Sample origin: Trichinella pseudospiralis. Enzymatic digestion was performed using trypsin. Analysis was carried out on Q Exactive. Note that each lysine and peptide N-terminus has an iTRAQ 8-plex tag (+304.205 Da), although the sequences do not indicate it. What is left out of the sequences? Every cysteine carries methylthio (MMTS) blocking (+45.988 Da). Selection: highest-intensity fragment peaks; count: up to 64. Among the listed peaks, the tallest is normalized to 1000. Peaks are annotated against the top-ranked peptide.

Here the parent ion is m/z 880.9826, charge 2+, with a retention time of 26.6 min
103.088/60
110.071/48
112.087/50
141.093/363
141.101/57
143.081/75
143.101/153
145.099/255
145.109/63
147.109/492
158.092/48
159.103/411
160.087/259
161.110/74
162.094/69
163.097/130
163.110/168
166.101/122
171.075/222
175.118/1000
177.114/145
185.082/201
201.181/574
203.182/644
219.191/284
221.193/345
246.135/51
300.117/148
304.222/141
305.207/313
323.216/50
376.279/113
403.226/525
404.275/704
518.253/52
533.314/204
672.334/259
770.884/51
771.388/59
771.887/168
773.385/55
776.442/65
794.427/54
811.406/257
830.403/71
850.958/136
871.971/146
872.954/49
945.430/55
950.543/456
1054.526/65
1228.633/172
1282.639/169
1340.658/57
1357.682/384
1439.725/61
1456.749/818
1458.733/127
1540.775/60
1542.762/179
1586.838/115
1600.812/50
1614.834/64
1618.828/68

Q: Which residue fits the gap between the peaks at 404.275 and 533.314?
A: They sit 129.039 apart, and that matches glutamate (E) (residue mass 129.043).

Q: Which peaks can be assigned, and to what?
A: 112.087: immonium R-NH3, 158.092: y1-NH3, 175.118: y1, 376.279: a1, 403.226: y3, 404.275: b1, 518.253: y4, 533.314: b2, 776.442: DKDL internal, 811.406: b4, 871.971: p-H2O²⁺, 950.543: y5, 1228.633: y7, 1340.658: y8-NH3, 1357.682: y8, 1586.838: b8

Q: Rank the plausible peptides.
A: VEYDKDLDR
Confidence: secure, 99%

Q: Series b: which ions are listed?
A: b1, b2, b4 and b8.